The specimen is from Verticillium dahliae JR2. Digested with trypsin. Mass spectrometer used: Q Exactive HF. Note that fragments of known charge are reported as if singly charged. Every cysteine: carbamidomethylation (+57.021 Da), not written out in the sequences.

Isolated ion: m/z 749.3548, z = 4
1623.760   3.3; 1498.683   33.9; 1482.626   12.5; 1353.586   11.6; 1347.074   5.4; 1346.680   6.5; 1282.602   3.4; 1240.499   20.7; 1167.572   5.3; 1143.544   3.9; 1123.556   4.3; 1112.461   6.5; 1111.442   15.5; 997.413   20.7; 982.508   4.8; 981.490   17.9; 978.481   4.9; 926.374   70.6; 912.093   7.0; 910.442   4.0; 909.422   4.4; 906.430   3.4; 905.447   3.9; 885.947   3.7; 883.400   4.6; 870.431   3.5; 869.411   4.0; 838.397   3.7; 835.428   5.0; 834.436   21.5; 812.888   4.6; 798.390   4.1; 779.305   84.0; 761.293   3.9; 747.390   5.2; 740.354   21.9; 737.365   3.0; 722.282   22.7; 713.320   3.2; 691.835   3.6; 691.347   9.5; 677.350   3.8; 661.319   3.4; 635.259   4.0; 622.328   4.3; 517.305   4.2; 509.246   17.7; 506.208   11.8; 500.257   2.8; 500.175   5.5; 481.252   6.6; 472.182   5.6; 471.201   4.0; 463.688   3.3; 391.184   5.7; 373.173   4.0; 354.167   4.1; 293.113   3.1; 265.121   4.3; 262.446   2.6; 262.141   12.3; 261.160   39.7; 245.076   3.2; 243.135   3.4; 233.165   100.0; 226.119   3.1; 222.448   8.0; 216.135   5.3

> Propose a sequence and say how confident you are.
IFIGNSHLDTASKQELENAFGSEDEDK (99%)

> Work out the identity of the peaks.
- 216.14: internal-SK
- 233.17: a2
- 243.14: internal-EL
- 245.08: internal-ED
- 261.16: b2
- 262.14: y2
- 373.17: y3-H2O
- 391.18: y3
- 463.69: y8(2+)
- 506.21: y4
- 635.26: y5
- 722.28: y6
- 761.29: y7-H2O
- 779.31: y7
- 912.09: y25(3+)
- 926.37: y8
- 997.41: y9
- 1111.44: y10
- 1240.50: y11
- 1353.59: y12
- 1482.63: y13

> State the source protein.
Ribosome maturation protein SDO1/SBDS N-terminal domain-containing protein (BJF96_g7430, A0A2J8BWQ4), residues 50 to 76.

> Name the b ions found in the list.
b2.

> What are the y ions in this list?
y2, y3, y4, y5, y6, y7, y8, y9, y10, y11, y12, y13 and y25.

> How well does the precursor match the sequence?
The calculated m/z equals 749.3545; accordingly, the error equals +0.4 ppm.